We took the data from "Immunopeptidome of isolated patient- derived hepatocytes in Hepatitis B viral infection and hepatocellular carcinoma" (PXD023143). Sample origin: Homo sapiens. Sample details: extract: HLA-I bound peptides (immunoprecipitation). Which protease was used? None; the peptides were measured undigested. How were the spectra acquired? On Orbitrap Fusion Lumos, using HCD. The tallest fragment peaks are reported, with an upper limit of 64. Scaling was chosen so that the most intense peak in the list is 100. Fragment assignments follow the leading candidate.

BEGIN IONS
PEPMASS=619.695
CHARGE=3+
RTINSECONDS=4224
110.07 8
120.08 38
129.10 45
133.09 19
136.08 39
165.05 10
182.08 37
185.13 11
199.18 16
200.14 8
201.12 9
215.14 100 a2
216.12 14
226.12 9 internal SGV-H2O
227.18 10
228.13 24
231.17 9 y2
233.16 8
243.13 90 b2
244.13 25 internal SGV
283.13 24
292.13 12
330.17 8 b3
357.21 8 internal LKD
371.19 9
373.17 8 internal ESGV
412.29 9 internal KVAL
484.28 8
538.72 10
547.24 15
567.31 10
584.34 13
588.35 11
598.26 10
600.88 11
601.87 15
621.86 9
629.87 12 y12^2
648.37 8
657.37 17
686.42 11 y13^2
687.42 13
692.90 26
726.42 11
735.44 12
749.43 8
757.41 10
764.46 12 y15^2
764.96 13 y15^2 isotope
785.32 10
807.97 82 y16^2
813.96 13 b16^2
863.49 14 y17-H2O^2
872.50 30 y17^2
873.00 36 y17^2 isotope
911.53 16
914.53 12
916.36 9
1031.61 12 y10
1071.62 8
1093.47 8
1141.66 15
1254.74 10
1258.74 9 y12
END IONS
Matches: {"IESGVINLKDATSKVALV": "90%"}
PTMs: none | Monoisotopic mass: 1856.0619 Da | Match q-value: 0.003 | Protein: ATP synthase F(1) complex subunit beta, mitochondrial (ATP5F1B, P06576) | Position in protein: 251-268 | Organism: Homo sapiens